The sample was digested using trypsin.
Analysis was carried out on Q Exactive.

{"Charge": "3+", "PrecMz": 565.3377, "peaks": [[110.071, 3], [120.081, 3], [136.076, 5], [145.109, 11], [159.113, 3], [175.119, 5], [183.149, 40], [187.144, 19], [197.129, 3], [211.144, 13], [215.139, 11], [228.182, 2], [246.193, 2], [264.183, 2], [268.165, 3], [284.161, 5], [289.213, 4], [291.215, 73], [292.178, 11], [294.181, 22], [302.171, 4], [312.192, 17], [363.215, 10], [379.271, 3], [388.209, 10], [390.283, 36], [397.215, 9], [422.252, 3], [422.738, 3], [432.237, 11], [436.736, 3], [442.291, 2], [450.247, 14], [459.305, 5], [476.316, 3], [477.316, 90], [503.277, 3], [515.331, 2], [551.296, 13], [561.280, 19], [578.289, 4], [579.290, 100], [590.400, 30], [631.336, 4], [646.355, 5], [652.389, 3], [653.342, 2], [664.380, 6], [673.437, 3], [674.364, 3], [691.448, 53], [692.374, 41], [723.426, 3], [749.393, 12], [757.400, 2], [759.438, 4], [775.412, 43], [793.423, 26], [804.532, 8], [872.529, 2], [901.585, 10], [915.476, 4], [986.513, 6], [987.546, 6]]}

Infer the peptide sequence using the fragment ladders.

A neutral mass of 1692.991 Da follows from the precursor at m/z 565.3377 with charge 3+.

From the C-terminus, the y series, with water plus one proton (19.018) as its origin:
y1 291.215: +272.197 = K(+144.10)
y2 390.283: +99.068 = V
y3 477.316: +87.033 = S
y4 590.400: +113.084 = L/I
y5 691.448: +101.048 = T
y6 804.532: +113.084 = L/I
y7 901.585: +97.053 = P
From the final y ion to the full peptide (MH+): 792.41 = unidentified residues

The b series is read from the N-terminus and starts from a proton (1.007):
b1 292.178: +291.171 = F with the terminal +144.10
b2 363.215: +71.037 = A
b3 450.247: +87.032 = S
b4 579.290: +129.043 = E
b5 692.374: +113.084 = L/I
b6 793.423: +101.049 = T

The spectrum is assigned to (itraq4)-FASEITPITISVK(itraq4), calculated mass 1692.991 Da. Note that the steps do not separate L from I.

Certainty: 0.99
Peak annotations: 291.215 [y1], 390.283 [y2], 477.316 [y3], 590.400 [y4], 691.448 [y5], 804.532 [y6], 901.585 [y7], 292.178 [b1], 363.215 [b2], 450.247 [b3], 579.290 [b4], 692.374 [b5], 793.423 [b6], 459.305 [y3-H2O], 673.437 [y5-H2O], 442.291 [y7-H2O++], 432.237 [b3-H2O], 561.280 [b4-H2O], 674.364 [b5-H2O], 775.412 [b6-H2O], 264.183 [a1], 422.252 [a3], 551.296 [a4], 664.380 [a5], 183.149 [internal PI-CO], 187.144 [internal IT-CO], 197.129 [internal IT-H2O], 211.144 [internal PI], 215.139 [internal IT], 284.161 [internal TIS-H2O], 294.181 [internal ITP-H2O], 302.171 [internal TIS], 312.192 [internal ITP], 120.081 [imm(F)], 145.109 [tag ion]